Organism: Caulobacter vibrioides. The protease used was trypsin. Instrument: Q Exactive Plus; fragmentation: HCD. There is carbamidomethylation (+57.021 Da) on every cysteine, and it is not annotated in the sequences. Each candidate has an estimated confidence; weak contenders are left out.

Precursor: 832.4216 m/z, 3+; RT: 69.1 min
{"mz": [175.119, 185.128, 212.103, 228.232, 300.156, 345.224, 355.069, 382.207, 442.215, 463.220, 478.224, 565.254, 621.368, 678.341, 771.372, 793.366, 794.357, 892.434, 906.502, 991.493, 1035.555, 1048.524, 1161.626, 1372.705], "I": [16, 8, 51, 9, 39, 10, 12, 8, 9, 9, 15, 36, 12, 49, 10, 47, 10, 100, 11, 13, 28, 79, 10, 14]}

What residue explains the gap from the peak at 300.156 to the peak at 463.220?
The match is tyrosine (Y): gap 163.064, residue mass 163.063.

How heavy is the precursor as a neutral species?
A neutral mass of 2494.243 Da follows from (m/z − 1.00728) × 3.

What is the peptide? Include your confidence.
1. IADYPFTTLTPNLGVVDLSSSER	0.90

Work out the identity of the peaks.
| m/z | ion |
|---|---|
| 175.119 | y1 |
| 478.224 | y4 |
| 565.254 | y5 |
| 678.341 | y6 |
| 793.366 | y7 |
| 892.434 | y8 |
| 991.493 | y9 |
| 1048.524 | y10 |
| 1372.705 | y13 |
| 185.128 | b2 |
| 300.156 | b3 |
| 463.220 | b4 |
| 212.103 | internal PN |
| 382.207 | internal PNLG |

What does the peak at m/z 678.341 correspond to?
m/z 678.341 is assigned as y6, that is, the last 6 residues (LSSSER), charge 1+.

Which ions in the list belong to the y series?
y1, y4, y5, y6, y7, y8, y9, y10 and y13.